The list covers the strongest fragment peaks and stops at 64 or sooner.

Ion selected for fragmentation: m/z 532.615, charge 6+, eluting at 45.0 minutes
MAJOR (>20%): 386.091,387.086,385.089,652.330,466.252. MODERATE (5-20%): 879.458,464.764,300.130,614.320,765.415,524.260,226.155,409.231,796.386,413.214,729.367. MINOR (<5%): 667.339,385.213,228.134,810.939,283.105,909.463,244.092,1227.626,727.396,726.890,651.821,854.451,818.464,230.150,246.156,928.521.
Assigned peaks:
  228.134 b2
  464.764 y9^2+
  614.320 y12^2+
  726.890 y14^2+
  727.396 y14^2+ iso1
  810.939 y16^2+
  854.451 y17^2+
  909.463 b17-H2O^2+
  928.521 y9
  1227.626 y12
Best hit: INEWLTKSPDGNKSPAPKPSDLRPGDVSGK, probability 0.60

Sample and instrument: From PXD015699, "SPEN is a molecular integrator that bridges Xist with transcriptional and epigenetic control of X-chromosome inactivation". Source species: Mus musculus. Conditions of this sample: material: nuclear extract; extract: GFP-trap immunoprecipitate. Digestion of the proteins employed trypsin. Recorded with HCD fragmentation (instrument: Q Exactive HF-X).